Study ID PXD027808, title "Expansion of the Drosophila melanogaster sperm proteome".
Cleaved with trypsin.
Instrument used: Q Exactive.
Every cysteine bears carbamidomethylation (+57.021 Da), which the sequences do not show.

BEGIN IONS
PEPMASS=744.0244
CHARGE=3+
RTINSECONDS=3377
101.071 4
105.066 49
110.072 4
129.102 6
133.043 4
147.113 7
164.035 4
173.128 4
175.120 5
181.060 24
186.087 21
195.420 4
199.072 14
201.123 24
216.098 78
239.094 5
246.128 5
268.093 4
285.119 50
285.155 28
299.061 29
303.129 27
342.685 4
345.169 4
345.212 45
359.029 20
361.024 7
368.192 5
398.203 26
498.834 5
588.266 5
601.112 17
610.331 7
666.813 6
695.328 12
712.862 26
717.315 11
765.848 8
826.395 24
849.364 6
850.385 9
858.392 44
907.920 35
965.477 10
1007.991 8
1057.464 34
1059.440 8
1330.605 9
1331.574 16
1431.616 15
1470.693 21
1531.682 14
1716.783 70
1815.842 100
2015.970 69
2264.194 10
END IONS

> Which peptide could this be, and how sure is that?
SQSIVGQVTCLCASEHQPTK
Assignment confidence: 99%
Next best: none found

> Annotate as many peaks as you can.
{"216.098": "b2", "285.119": "b3-H2O", "345.212": "y3", "858.392": "y15(2+)", "907.920": "y16(2+)", "1057.464": "y9", "285.155": "internal VGQ", "303.129": "b3", "398.203": "b4-H2O", "826.395": "y7", "1431.616": "y12", "199.072": "b2-NH3", "1330.605": "y11", "765.848": "y13(2+)", "1007.991": "y18(2+)", "610.331": "y5", "147.113": "y1", "129.102": "y1-H2O", "133.043": "imm(C(cam))", "101.071": "imm(Q)", "110.072": "imm(H)"}

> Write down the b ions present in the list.
b2 and b3.

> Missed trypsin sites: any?
Missed sites: 0.

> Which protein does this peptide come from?
PFTAIRE-interacting factor 1B (Pif1B, Q8WTI7), residues 297 to 316; the same sequence is also encoded elsewhere (other genes: 1).

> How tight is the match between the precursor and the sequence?
Calc. m/z 744.0245, error -0.2 ppm.